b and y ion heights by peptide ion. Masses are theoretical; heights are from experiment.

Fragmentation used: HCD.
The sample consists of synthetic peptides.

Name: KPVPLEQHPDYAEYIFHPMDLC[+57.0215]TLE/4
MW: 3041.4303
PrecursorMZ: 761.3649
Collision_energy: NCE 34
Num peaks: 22
148.060 999 y1
226.155 130 b2
261.145 480 y2
325.223 360 b3
362.192 40 y3
465.264 100 b8^2+
571.304 140 b10^2+
652.835 110 b11^2+
664.403 60 b6
688.354 130 b12^2+
689.011 60 b17^3+
752.875 300 b13^2+
765.042 40 b19^3+
792.461 80 b7
803.384 659 b20^3+
834.407 220 b14^2+
841.079 200 b21^3+
890.949 120 b15^2+
894.422 60 b22^3+
929.520 200 b8
964.483 120 b16^2+
1033.013 170 b17^2+

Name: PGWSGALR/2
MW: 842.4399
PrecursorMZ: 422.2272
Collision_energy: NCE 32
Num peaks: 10
155.081 210 b2
175.119 190 y1
288.203 20 y2
341.161 40 b3
359.240 20 y3
416.262 180 y4
428.193 20 b4
503.294 559 y5
689.373 350 y6
746.394 999 y7

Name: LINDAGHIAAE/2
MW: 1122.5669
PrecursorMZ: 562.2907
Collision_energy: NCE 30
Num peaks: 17
148.060 270 y1
219.098 240 y2
227.175 490 b2
341.218 40 b3
361.185 40 b7^2+
456.245 40 b4
505.749 50 y10^2+
540.278 70 y5
597.299 80 y6
668.336 150 y7
721.363 120 b7
783.363 150 y8
834.447 70 b8
897.406 999 y9
905.484 140 b9
976.521 50 b10
1010.490 100 y10

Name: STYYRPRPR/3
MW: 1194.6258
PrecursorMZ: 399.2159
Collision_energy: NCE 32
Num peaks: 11
175.119 889 y1
189.087 209 b2
214.640 11 y3^2+
263.166 198 y4^2+
341.217 66 y5^2+
422.749 384 y6^2+
428.273 33 y3
504.280 999 y7^2+
511.264 22 b8^2+
525.326 198 y4
554.804 307 y8^2+

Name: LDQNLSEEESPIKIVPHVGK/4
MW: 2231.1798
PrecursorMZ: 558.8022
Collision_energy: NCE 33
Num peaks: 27
147.113 80 y1
204.134 250 y2
229.118 280 b2
269.161 100 y5^2+
303.203 370 y3
357.177 180 b3
363.238 80 y10^3+
392.248 90 y11^3+
439.285 100 y8^2+
440.262 100 y4
471.220 549 b4
537.314 999 y5
544.353 230 y10^2+
584.304 260 b5
587.869 340 y11^2+
636.383 190 y6
652.390 320 y12^2+
716.912 579 y13^2+
749.467 220 y7
781.433 609 y14^2+
824.949 699 y15^2+
877.562 210 y8
881.491 100 y16^2+
938.512 90 y17^2+
990.646 30 y9
1087.699 140 y10
1174.731 20 y11

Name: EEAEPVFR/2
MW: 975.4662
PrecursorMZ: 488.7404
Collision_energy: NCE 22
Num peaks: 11
175.119 30 y1
259.092 80 b2
259.658 150 y4^2+
322.187 70 y2
330.130 20 b3
359.698 30 y6^2+
421.256 20 y3
459.172 20 b4
518.309 999 y4
647.351 90 y5
718.388 220 y6

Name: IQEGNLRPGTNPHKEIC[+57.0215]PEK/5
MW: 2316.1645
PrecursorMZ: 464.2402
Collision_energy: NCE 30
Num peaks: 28
147.113 440 y1
242.150 310 b2
276.155 80 y2
373.208 759 y3
379.862 290 y9^3+
452.234 170 y7^2+
502.917 220 y13^3+
520.763 250 y8^2+
533.239 260 y4
554.951 460 y14^3+
557.957 70 b15^3+
569.290 559 y9^2+
592.646 639 y15^3+
626.311 40 y10^2+
630.660 210 y16^3+
646.323 210 y5
649.667 999 y17^3+
681.346 280 b18^3+
692.681 110 y18^3+
705.346 140 y12^2+
707.863 80 b13^2+
724.360 50 b19^3+
753.872 639 y13^2+
771.910 60 b14^2+
775.365 360 y6
903.460 310 y7
1040.519 50 y8
1137.572 60 y9

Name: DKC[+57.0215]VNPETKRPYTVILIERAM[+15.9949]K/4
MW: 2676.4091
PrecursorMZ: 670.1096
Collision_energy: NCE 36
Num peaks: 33
147.113 669 y1
244.129 579 b2
294.148 70 y2
358.175 40 b9^3+
365.185 50 y3
382.210 230 y6^2+
404.160 599 b3
438.752 270 y7^2+
495.294 160 y8^2+
503.228 240 b4
521.286 170 y4
530.596 90 b13^3+
563.619 80 b14^3+
612.357 140 y15^3+
614.809 60 b10^2+
617.271 270 b5
650.329 639 y5
687.722 230 y17^3+
725.410 70 y12^2+
725.737 180 y18^3+
758.759 130 y19^3+
763.413 999 y6
795.391 250 b13^2+
812.103 230 y20^3+
844.442 130 b21^3+
844.925 559 b14^2+
876.497 729 y7
901.467 300 b15^2+
918.032 160 y15^2+
958.009 150 b16^2+
989.581 170 y8
1031.080 360 y17^2+
1088.101 100 y18^2+

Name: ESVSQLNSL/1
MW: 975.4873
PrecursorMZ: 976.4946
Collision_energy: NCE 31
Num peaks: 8
217.082 488 b2
219.134 311 y2
316.150 955 b3
333.177 466 y3
403.182 666 b4
446.261 621 y4
531.241 910 b5
644.325 999 b6